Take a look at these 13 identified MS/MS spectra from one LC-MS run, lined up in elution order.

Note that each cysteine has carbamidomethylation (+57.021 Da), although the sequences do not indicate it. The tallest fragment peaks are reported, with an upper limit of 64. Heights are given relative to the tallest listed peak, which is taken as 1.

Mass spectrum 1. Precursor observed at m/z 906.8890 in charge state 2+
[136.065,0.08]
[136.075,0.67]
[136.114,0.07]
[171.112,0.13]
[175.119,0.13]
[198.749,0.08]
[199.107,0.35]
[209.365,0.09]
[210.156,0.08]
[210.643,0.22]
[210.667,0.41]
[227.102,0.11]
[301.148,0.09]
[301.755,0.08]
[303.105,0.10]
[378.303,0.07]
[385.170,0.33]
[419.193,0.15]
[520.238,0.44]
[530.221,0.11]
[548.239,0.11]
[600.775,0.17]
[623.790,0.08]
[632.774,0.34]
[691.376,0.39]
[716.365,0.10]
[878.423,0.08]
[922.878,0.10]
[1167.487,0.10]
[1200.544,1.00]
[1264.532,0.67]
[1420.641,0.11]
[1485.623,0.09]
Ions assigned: {"175.12": "y1", "716.37": "y7", "1167.49": "y11", "1264.53": "y12", "632.77": "y12^2", "199.11": "b2", "385.17": "b4", "548.24": "b5", "1200.54": "y12-CH4SO", "600.78": "y12-CH4SO^2", "1420.64": "y14-CH4SO", "530.22": "b5-H2O", "171.11": "a2", "520.24": "a5", "227.10": "int PE", "136.08": "Y immonium"}
Proposed peptide: TPEGYPCGSM(ox)GPTTANR at M+1 (fairly confident, 90%)
Theoretical neutral mass: 1810.7614 Da
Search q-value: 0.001

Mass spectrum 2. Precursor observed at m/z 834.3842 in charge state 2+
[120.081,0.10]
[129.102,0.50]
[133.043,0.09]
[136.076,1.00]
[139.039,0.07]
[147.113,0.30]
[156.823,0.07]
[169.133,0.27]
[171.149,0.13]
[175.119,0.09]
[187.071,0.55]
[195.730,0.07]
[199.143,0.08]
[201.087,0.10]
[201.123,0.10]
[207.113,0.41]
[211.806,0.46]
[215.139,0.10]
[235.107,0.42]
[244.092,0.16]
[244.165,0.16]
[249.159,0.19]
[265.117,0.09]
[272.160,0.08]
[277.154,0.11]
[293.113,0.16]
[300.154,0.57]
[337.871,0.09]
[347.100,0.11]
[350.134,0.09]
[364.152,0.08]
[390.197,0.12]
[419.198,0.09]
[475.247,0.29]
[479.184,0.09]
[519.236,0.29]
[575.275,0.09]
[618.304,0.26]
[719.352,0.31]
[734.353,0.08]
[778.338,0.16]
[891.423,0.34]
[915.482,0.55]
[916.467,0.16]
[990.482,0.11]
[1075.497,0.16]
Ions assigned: {"147.11": "y1", "390.20": "y3", "519.24": "y4", "618.30": "y5", "719.35": "y6", "915.48": "y8", "1075.50": "y9", "187.07": "b2", "300.15": "b3", "129.10": "y1-H2O", "272.16": "a3", "201.12": "int VT", "244.09": "int EN", "249.16": "int LY-CO", "265.12": "int YE-CO", "277.15": "int LY", "293.11": "int YE", "133.04": "C(cam) immonium", "136.08": "Y immonium"}
Proposed peptide: GELYECPVTVENEK at M+1 (confident, 99%)
Theoretical neutral mass: 1665.7556 Da
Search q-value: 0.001

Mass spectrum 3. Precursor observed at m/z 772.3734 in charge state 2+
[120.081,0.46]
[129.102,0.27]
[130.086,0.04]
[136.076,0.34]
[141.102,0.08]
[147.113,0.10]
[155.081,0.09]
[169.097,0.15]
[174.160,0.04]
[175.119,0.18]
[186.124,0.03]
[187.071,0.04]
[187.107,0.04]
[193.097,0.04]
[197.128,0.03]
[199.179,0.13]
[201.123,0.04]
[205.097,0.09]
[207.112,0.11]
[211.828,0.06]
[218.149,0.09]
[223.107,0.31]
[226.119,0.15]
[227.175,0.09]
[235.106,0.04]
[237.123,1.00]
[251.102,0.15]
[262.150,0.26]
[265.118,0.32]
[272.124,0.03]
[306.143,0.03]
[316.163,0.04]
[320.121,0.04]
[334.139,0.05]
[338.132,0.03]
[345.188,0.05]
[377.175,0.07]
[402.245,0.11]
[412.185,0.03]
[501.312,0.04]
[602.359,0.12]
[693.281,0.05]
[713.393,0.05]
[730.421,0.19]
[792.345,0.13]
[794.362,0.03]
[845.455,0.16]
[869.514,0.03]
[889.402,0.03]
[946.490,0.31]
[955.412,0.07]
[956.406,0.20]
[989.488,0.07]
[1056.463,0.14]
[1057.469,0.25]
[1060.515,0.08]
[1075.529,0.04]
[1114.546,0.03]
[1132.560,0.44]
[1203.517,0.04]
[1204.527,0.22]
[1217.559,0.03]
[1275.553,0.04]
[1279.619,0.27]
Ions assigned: {"175.12": "y1", "262.15": "y2", "377.18": "y3", "693.28": "y6", "792.35": "y7", "955.41": "y8", "1056.46": "y9", "1203.52": "y10", "226.12": "int GPA", "316.16": "int PAF", "412.19": "int FTY", "120.08": "F immonium", "136.08": "Y immonium", "956.41": "y8+i", "1057.47": "y9+i", "1204.53": "y10+i"}
Proposed peptide: IGPAFTYVNSDDSR at M+2 (fairly confident, 90%)
Theoretical neutral mass: 1540.7158 Da
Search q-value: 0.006

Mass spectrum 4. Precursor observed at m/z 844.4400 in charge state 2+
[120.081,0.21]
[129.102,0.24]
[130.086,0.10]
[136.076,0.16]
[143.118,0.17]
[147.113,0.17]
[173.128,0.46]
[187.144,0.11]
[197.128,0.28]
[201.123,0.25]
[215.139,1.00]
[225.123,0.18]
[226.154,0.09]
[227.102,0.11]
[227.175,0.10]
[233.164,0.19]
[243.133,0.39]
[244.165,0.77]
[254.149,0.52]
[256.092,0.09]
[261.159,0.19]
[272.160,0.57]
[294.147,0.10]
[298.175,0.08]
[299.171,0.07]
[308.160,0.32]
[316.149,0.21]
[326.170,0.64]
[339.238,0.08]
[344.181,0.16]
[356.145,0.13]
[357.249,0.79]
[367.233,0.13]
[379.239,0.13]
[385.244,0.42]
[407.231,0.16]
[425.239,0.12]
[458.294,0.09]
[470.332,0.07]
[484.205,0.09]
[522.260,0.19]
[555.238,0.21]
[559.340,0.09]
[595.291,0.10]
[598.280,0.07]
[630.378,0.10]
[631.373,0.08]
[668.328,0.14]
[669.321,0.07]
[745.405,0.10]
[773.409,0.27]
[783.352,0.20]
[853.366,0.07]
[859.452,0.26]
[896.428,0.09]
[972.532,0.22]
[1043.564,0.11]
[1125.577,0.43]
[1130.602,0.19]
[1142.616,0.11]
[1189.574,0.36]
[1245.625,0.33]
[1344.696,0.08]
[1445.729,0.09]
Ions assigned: {"147.11": "y1", "244.17": "y2", "357.25": "y3", "458.29": "y4", "559.34": "y5", "630.38": "y6", "745.41": "y7", "859.45": "y8", "972.53": "y9", "1043.56": "y10", "1130.60": "y11", "1245.63": "y12", "1344.70": "y13", "1445.73": "y14", "243.13": "b2", "344.18": "b3", "129.10": "y1-H2O", "130.09": "y1-NH3", "226.15": "y2-H2O", "339.24": "y3-H2O", "225.12": "b2-H2O", "326.17": "b3-H2O", "425.24": "b4-H2O", "215.14": "a2", "173.13": "int TV-CO", "201.12": "int TV", "254.15": "int SAL-H2O", "272.16": "int SAL", "299.17": "int ALN", "316.15": "int TVD", "631.37": "y6+i"}
Proposed peptide: EITVDSALNDATTLPK (confident, 99%)
Theoretical neutral mass: 1686.8676 Da
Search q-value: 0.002

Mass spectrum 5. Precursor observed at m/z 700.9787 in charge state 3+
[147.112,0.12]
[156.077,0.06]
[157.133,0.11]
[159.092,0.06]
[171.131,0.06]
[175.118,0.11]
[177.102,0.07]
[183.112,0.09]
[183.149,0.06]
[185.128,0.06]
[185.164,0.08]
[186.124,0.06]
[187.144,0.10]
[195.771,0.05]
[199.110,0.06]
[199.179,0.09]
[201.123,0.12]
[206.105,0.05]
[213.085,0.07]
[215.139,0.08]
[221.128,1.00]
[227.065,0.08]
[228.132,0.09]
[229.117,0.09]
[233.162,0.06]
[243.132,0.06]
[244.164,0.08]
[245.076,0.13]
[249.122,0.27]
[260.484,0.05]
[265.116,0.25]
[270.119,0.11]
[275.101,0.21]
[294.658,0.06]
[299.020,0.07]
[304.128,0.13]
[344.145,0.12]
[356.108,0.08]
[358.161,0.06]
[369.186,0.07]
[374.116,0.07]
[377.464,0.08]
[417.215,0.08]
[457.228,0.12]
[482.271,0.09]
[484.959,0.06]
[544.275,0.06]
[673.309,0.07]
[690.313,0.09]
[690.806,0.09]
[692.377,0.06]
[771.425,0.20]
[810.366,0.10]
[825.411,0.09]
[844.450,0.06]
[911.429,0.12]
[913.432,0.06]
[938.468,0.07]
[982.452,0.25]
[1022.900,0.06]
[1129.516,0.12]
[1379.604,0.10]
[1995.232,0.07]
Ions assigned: {"147.11": "y1", "244.16": "y2", "544.28": "y5", "673.31": "y6", "810.37": "y7", "911.43": "y8", "982.45": "y9", "1129.52": "y10", "1379.60": "y12", "690.31": "y12^2", "249.12": "b2", "221.13": "a2", "344.15": "int DEV", "356.11": "int EDE-H2O", "374.12": "int EDE", "690.81": "y12^2+i"}
Proposed peptide: TFEDEVSYFATHEENGPK at M+1 (confident, 99%)
Theoretical neutral mass: 2098.9120 Da
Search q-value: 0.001

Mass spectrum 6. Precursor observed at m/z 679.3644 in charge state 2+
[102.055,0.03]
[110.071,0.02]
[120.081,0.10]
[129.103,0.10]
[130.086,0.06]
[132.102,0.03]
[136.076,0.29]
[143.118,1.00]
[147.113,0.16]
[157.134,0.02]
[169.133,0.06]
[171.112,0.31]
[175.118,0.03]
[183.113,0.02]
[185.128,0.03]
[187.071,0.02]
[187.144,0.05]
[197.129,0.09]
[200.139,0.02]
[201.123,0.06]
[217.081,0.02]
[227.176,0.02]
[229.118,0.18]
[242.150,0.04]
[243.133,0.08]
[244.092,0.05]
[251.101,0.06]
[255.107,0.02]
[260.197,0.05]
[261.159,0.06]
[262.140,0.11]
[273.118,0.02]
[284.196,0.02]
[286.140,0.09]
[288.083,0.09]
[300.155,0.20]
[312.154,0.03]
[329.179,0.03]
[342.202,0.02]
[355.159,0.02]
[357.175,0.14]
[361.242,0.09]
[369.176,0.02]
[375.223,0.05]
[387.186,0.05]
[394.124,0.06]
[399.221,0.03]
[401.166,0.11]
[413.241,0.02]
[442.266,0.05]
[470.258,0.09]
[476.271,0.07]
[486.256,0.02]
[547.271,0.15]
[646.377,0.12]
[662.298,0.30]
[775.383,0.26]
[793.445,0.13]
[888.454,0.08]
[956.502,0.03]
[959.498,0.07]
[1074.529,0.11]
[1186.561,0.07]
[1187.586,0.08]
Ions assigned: {"147.11": "y1", "262.14": "y2", "375.22": "y3", "547.27": "y5", "662.30": "y6", "775.38": "y7", "959.50": "y9", "1074.53": "y10", "171.11": "b2", "284.20": "b3", "399.22": "b4", "470.26": "b5", "129.10": "y1-H2O", "130.09": "y1-NH3", "793.45": "b8-H2O", "143.12": "a2", "442.27": "a5", "157.13": "int AI-CO", "185.13": "int AI", "187.07": "int DA", "201.12": "int ID-CO", "227.18": "int II", "229.12": "int ID", "286.14": "int LDG", "288.08": "int DGS(fo)", "300.16": "int IDA", "342.20": "int IID", "401.17": "int LDGS(fo)", "413.24": "int IIDA"}
Proposed peptide: GIIDAILDGS(fo)IDK (fairly confident, 85%)
Theoretical neutral mass: 1356.7137 Da
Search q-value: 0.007

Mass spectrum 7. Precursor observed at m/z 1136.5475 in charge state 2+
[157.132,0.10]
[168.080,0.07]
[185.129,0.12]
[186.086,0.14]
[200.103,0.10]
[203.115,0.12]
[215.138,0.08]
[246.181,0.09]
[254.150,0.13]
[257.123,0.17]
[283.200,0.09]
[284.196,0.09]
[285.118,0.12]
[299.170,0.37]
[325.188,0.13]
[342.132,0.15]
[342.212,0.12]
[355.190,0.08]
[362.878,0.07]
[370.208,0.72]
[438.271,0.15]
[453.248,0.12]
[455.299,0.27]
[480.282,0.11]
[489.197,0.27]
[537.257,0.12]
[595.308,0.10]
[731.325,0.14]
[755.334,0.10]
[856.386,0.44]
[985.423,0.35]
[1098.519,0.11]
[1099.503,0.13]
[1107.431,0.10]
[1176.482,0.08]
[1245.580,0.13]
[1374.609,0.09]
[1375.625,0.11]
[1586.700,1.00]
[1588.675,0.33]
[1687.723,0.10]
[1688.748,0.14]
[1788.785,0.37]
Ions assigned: {"246.18": "y2", "480.28": "y4", "595.31": "y5", "755.33": "y6", "856.39": "y7", "985.42": "y8", "1098.52": "y9", "1245.58": "y10", "1374.61": "y11", "1586.70": "y13", "1687.72": "y14", "1788.79": "y15", "185.13": "b2", "370.21": "b4", "157.13": "a2", "342.21": "a4", "186.09": "int QG", "200.10": "int AQ", "215.14": "int IT", "257.12": "int AQG", "299.17": "int QGI", "342.13": "int PDE", "489.20": "int PDEF", "731.33": "int PDEFIE", "1375.63": "y11+i", "1688.75": "y14+i"}
Proposed peptide: LAQGITTPDEFIETCDSFVK at M+1 (confident, 99%)
Theoretical neutral mass: 2270.0777 Da
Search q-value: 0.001

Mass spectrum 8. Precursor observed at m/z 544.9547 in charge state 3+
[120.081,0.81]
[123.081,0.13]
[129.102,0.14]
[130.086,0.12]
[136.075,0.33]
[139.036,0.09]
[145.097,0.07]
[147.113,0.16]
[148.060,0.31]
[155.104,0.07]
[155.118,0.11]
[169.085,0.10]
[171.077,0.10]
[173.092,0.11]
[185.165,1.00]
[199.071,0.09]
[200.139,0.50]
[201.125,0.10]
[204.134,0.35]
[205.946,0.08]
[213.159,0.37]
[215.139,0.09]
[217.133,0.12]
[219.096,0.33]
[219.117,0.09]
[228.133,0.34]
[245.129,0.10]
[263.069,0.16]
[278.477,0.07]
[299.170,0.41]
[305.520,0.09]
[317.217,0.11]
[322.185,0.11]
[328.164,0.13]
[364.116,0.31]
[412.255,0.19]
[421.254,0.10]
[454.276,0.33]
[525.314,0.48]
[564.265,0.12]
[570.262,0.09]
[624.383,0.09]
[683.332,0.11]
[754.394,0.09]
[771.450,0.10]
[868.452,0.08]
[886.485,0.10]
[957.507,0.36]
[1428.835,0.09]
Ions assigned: {"147.11": "y1", "204.13": "y2", "317.22": "y3", "454.28": "y4", "525.31": "y5", "624.38": "y6", "771.45": "y7", "886.49": "y8", "957.51": "y9", "213.16": "b2", "129.10": "y1-H2O", "130.09": "y1-NH3", "185.17": "a2", "215.14": "int LT", "263.07": "int DM(ox)", "322.19": "int AHI", "364.12": "int TDM(ox)", "421.25": "int VAHI", "120.08": "F immonium"}
Proposed peptide: VLTDM(ox)VADFVAHIGK at M+1 (confident, 99%)
Theoretical neutral mass: 1630.8389 Da
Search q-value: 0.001

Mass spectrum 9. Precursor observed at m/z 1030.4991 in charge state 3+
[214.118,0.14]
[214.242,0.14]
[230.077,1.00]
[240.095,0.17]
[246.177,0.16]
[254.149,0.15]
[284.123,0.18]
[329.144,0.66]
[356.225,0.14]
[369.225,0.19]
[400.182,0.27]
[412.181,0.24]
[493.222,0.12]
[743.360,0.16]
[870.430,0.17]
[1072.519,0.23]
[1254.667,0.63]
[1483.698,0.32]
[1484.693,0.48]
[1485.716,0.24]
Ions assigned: {"246.18": "y2", "870.43": "y7", "1072.52": "y9", "1483.70": "y13", "230.08": "b2", "329.14": "b3", "400.18": "b4", "356.23": "y3-H2O", "214.12": "int NV", "254.15": "int GPV", "284.12": "int PAD", "412.18": "int PADQ", "1484.69": "y13+i", "1485.72": "y13+2i"}
Proposed peptide: DNVAFSQGPVIEQFAPADQTTSDFFQVK at M+3 (fairly confident, 90%)
Theoretical neutral mass: 3085.4669 Da

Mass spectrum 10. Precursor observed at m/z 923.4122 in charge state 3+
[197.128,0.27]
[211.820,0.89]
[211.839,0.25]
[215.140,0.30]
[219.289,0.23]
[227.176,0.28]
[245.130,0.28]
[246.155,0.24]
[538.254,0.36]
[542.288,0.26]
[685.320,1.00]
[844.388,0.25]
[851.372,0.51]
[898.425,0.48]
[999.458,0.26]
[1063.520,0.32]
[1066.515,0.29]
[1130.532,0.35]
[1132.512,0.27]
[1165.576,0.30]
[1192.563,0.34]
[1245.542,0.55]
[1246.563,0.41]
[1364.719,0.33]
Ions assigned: {"246.16": "y2", "538.25": "y4", "685.32": "y5", "898.43": "y7", "999.46": "y8", "1130.53": "y9", "1245.54": "y10", "245.13": "b2", "1246.56": "y10+i"}
Proposed peptide: LMQADDLLCNYNADMTNVFYEAR at M+1 (fairly confident, 90%)
Theoretical neutral mass: 2766.2088 Da
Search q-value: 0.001

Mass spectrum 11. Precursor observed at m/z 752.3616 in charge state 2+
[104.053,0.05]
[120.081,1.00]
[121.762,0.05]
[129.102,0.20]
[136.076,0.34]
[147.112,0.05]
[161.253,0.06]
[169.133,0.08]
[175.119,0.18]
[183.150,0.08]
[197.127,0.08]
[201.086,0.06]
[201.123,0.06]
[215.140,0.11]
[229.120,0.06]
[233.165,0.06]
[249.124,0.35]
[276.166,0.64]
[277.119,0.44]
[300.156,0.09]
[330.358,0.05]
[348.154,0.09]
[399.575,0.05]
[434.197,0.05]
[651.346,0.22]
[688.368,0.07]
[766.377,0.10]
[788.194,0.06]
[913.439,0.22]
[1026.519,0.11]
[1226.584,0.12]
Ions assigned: {"175.12": "y1", "276.17": "y2", "651.35": "y5", "766.38": "y6", "913.44": "y7", "1026.52": "y8", "277.12": "b2", "348.15": "b3", "249.12": "a2", "201.09": "int EA", "201.12": "int ID-CO", "229.12": "int ID", "120.08": "F immonium"}
Proposed peptide: FEAELFDFIDTR at M+1 (confident, 99%)
Theoretical neutral mass: 1501.7089 Da
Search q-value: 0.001

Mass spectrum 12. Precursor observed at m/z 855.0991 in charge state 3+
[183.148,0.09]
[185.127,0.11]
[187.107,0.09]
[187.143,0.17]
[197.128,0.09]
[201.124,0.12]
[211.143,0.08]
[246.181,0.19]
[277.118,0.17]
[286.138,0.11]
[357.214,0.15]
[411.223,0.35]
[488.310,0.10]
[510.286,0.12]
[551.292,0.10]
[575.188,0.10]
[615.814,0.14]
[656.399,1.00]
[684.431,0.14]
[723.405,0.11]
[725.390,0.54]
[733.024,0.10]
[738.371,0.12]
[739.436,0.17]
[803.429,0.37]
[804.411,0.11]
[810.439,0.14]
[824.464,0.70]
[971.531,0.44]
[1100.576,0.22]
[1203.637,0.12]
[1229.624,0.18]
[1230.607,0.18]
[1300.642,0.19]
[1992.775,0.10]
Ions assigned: {"246.18": "y2", "488.31": "y4", "656.40": "y6", "803.43": "y7", "1230.61": "y22^2", "725.39": "b7", "824.46": "b8", "971.53": "b9", "1100.58": "b10", "1229.62": "b11", "1300.64": "b12", "357.21": "y3-H2O", "739.44": "y7-CH4SO", "185.13": "int AL", "277.12": "int FE", "411.22": "int PALE", "510.29": "int PALEV"}
Proposed peptide: TGRPALEVFEEAMNNVM(ox)PALEVK at M+2 (fairly confident, 95%)
Theoretical neutral mass: 2560.2665 Da
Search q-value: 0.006

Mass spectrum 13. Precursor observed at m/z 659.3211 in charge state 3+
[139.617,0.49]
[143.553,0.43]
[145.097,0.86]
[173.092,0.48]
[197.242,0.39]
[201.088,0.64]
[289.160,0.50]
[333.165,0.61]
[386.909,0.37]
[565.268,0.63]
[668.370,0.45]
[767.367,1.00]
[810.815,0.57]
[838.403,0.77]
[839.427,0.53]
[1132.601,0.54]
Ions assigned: {"289.16": "y3", "565.27": "y5", "767.37": "y7", "838.40": "y8", "173.09": "b2", "145.10": "a2", "201.09": "int AE"}
Proposed peptide: TAEAILDEFFATTFEGGR at M+1 (fairly confident, 90%)
Theoretical neutral mass: 1973.9371 Da
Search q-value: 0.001

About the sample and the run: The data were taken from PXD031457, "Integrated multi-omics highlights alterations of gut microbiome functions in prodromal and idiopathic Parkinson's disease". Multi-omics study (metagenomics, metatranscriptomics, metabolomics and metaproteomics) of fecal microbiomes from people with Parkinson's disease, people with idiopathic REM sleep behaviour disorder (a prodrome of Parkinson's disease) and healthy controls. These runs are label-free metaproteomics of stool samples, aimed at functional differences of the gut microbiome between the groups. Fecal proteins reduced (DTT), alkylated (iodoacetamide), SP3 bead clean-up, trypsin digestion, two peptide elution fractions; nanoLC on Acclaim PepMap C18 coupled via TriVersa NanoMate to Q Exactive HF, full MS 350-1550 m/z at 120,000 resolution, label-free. Digestion enzyme: trypsin. The data come from Q Exactive HF.